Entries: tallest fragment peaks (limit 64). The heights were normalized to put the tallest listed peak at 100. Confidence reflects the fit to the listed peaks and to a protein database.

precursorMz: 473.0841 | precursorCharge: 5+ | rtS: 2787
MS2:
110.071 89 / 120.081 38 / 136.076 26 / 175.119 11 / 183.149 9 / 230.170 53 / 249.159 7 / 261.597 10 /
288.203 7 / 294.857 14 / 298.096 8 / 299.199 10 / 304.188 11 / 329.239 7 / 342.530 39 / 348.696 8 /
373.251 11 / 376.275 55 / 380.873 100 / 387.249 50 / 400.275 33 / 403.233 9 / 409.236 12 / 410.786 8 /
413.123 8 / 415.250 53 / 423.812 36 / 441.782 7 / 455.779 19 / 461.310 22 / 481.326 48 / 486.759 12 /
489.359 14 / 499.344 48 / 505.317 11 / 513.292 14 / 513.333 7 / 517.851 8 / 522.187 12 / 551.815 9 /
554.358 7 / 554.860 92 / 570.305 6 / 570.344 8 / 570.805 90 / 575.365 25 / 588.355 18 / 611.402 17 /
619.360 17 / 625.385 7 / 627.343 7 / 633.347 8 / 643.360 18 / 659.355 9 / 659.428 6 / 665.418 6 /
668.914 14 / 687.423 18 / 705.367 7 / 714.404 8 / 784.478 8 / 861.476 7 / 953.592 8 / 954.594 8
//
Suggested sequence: (+229.16)-GK(+229.16)EHDDIFDK(+229.16)LK(+229.16)
Certainty: confident
Modified residues: a TMT 6/10/11-plex tag on the N-terminus, a TMT 6/10/11-plex tag on K2, a TMT 6/10/11-plex tag on K10 and a TMT 6/10/11-plex tag on K12
Molecular formula: C96[13C]16H181N21[15N]4O29
Calculated mass: 2360.3875 Da
Precursor mass error: -1.4 ppm
Bonds covered: 9 of 11
Order taken from the database: G1-E3
Assignments: [(376.28, "y1"), (489.36, "y2"), (423.81, "y3^2"), (481.33, "y4^2"), (554.86, "y5^2"), (611.40, "y6^2"), (668.91, "y7^2"), (387.25, "b3^2"), (455.78, "b4^2"), (304.19, "b4^3"), (513.29, "b5^2"), (342.53, "b5^3"), (570.81, "b6^2"), (380.87, "b6^3"), (627.34, "b7^2"), (110.07, "imm H"), (120.08, "imm F"), (230.17, "tag ion")]

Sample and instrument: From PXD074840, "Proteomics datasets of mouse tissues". The biological source of the sample is Mus musculus. Conditions of this sample: strain: C57BL/6N; sex: male and female mixed in TMT set. Protease: trypsin. Data were collected with HCD fragmentation on Orbitrap Exploris 240.